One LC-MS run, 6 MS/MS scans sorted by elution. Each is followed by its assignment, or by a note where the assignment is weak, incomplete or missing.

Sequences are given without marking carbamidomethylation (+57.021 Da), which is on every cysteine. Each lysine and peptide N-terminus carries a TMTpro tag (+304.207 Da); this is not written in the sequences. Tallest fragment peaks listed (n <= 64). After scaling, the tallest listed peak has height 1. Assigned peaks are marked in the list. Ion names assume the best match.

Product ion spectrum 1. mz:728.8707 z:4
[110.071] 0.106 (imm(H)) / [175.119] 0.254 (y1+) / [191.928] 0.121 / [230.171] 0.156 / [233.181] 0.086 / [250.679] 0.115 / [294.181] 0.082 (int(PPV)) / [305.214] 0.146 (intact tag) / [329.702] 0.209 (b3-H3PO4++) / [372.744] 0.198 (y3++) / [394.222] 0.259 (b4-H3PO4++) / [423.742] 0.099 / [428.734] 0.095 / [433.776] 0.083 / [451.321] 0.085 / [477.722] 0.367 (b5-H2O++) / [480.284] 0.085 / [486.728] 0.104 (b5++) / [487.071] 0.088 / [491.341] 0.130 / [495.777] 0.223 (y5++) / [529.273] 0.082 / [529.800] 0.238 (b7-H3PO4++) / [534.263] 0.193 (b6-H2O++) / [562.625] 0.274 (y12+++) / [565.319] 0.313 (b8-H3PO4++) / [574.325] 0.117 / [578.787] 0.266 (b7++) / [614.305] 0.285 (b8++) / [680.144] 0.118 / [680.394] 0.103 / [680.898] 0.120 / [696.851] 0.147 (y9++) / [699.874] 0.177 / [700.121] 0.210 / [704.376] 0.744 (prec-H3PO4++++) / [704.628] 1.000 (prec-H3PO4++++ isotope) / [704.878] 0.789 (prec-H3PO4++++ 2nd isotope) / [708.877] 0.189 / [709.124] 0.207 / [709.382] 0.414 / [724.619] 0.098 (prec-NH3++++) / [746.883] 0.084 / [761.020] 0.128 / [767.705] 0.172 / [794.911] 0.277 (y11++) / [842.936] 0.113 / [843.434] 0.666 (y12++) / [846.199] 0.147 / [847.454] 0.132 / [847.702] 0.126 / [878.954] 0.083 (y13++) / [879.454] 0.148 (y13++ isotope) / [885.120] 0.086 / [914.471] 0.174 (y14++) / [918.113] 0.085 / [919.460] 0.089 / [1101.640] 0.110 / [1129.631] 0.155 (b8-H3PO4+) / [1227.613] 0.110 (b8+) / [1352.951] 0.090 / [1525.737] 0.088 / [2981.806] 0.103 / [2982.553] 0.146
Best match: RQS(+79.97)ESIAAPPVASEDMDKHR
Confidence: 0.99
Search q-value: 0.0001
Protein: DmX-like protein 2 (Dmxl2, Q8BPN8)

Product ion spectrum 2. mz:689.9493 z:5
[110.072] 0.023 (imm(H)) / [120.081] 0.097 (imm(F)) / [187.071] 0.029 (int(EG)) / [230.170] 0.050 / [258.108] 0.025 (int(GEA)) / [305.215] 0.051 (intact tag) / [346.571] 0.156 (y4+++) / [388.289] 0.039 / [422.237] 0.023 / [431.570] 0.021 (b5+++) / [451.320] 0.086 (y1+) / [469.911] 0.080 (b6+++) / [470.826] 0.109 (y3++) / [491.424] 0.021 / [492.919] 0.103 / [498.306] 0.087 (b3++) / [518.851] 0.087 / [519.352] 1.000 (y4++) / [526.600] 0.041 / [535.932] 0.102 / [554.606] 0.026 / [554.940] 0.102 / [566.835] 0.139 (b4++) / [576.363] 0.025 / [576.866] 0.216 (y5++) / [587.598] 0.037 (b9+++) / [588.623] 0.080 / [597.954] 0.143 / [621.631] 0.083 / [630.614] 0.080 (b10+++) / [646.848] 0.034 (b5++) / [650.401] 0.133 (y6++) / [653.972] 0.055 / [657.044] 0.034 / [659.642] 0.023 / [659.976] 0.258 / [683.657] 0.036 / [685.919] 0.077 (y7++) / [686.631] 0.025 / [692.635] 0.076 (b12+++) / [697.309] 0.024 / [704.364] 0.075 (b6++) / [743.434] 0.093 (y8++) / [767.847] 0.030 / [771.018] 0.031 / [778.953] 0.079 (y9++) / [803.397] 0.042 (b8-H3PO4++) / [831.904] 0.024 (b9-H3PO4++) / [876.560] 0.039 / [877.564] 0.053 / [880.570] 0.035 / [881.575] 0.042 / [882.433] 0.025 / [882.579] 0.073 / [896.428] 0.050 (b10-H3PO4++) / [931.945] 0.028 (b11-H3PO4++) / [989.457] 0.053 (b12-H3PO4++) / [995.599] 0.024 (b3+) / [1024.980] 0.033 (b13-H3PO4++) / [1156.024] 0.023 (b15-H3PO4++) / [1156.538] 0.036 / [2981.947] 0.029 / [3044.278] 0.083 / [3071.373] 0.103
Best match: EKEHCDS(+79.97)EGEADAFDPGKK
Confidence: 0.99
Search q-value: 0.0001
Protein: Bromodomain-containing protein 9 (Brd9, Q3UQU0)

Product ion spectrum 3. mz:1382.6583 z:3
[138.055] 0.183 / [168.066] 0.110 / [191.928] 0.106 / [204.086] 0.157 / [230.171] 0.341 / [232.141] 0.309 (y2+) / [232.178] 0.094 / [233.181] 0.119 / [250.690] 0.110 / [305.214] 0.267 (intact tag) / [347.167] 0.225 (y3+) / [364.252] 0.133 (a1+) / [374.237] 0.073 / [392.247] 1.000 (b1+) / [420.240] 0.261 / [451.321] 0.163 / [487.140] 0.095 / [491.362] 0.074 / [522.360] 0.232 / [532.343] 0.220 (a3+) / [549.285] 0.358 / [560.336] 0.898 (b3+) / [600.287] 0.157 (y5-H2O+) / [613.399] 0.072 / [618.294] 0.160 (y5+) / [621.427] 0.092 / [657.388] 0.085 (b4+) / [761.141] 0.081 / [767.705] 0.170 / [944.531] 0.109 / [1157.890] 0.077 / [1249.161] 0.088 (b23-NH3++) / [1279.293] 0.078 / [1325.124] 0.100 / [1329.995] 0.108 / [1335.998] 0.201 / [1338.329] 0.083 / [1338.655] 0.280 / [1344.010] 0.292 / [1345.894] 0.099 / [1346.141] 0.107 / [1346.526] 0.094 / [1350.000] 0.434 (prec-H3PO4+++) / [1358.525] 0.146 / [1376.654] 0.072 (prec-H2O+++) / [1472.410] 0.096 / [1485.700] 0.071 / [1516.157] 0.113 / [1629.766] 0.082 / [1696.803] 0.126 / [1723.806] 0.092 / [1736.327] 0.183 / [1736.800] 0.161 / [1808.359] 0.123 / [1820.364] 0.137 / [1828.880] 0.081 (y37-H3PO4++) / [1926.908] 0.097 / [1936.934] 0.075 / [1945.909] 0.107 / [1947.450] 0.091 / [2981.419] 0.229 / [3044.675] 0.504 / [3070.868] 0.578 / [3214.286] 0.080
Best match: SPAPPPPAVFPAARPEPGEGLSSPAGGSYET(+79.97)GDRDDGR
Confidence: 0.15
Close rivals: SPAPPPPAVFPAARPEPGEGLSSPAGGS(+79.97)YETGDRDDGR (0.15); SPAPPPPAVFPAARPEPGEGLSS(+79.97)PAGGSYETGDRDDGR (0.15); SPAPPPPAVFPAARPEPGEGLS(+79.97)SPAGGSYETGDRDDGR (0.05); other (0.50)
These differ only in where the modification sits.

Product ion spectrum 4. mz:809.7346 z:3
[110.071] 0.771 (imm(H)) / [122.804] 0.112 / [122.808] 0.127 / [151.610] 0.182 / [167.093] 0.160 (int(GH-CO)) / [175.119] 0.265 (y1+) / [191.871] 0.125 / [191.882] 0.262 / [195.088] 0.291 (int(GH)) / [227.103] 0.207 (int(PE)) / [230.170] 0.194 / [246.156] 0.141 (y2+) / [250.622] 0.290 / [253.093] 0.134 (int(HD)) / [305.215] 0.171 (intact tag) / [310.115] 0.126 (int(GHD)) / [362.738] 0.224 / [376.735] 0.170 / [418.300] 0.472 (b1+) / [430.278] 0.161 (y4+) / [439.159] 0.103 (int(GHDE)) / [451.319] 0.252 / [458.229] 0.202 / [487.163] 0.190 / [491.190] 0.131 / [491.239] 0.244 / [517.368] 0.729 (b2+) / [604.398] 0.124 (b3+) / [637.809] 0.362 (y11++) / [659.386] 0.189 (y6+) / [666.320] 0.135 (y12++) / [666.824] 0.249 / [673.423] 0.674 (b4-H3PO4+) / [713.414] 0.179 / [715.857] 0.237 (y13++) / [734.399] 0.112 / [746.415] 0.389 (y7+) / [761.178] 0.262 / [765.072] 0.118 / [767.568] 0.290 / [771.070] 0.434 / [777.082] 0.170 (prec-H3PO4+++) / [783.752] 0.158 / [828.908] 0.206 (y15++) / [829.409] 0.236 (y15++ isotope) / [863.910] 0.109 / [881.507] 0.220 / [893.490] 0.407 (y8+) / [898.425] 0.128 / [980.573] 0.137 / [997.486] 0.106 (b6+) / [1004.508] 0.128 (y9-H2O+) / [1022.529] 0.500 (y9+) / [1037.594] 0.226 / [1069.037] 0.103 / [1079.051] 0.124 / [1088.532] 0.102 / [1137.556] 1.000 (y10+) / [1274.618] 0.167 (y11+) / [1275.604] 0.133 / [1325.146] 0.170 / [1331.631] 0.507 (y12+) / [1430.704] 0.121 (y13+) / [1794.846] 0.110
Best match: LVSS(+79.97)PEVGHDEFSTQALAR
Confidence: 0.98
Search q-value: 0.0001
Protein: Spectrin beta chain (Sptbn2, Q68FG2)

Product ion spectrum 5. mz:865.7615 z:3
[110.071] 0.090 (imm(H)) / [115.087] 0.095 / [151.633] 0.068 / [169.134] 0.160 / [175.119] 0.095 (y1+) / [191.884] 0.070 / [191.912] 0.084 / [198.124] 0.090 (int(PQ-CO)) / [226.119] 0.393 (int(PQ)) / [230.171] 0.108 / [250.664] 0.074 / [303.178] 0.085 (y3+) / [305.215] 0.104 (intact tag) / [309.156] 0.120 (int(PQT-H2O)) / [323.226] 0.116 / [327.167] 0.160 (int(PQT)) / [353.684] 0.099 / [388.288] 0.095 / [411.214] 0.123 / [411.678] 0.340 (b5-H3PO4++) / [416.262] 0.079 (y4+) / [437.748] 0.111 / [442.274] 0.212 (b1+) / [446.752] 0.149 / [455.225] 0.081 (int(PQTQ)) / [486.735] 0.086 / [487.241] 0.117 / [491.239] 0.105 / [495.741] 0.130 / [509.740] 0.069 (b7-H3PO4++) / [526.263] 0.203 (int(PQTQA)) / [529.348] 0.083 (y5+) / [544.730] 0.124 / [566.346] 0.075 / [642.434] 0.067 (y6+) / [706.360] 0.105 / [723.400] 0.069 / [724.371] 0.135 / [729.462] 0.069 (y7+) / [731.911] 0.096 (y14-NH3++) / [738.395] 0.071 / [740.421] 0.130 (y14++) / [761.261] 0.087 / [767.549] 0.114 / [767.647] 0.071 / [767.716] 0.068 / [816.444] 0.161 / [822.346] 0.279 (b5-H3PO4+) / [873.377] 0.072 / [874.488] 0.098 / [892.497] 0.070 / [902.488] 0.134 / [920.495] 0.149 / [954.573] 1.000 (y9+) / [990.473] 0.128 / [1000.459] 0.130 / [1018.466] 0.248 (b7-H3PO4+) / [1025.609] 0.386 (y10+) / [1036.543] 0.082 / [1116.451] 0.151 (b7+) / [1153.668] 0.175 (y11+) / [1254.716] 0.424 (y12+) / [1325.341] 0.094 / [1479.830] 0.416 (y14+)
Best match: HS(+79.97)SGS(+79.97)PVPQTQAPQSLLLGAR
Confidence: 0.50
Close rivals: HSS(+79.97)GS(+79.97)PVPQTQAPQSLLLGAR (0.45); HS(+79.97)S(+79.97)GSPVPQTQAPQSLLLGAR (0.05)
These differ only in where the modification sits.
Protein: Serine/threonine-protein kinase ULK2 (Ulk2, Q9QY01)

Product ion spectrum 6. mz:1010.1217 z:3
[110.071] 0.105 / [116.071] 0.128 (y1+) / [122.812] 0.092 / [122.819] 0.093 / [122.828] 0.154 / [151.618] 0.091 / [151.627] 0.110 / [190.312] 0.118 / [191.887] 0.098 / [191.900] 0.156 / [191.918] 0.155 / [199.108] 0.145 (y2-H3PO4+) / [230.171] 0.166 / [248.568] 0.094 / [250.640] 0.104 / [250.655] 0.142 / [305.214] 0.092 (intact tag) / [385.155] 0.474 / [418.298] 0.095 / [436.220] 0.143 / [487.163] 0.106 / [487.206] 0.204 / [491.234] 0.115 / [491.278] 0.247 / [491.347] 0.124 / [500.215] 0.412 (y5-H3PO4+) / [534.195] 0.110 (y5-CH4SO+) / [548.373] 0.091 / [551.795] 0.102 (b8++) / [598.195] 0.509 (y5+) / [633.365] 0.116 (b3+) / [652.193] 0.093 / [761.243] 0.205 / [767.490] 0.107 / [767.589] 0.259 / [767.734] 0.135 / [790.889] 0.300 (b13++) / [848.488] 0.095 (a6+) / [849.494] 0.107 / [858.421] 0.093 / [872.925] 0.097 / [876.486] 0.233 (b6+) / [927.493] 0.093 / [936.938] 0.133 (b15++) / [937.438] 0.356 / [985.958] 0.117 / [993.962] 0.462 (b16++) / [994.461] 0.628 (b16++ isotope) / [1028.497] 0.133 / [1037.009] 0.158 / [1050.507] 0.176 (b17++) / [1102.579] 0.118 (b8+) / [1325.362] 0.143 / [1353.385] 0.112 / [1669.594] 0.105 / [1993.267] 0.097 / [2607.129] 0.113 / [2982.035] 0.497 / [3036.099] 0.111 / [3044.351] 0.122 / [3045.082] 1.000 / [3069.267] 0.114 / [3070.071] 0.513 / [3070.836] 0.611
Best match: RGDGSVPEYGGSNYENIPSFPGM(+15.99)T(+79.97)P
Confidence: 0.90
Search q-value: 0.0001

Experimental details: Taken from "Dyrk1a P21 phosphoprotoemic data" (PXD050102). The sample was sourced from Mus musculus. The sample: material: whole brain; time: postnatal day 21; extract: phosphopeptide immunoaffinity enrichment. Protease for the digest: trypsin. Spectra from Orbitrap Fusion, fragmentation method HCD.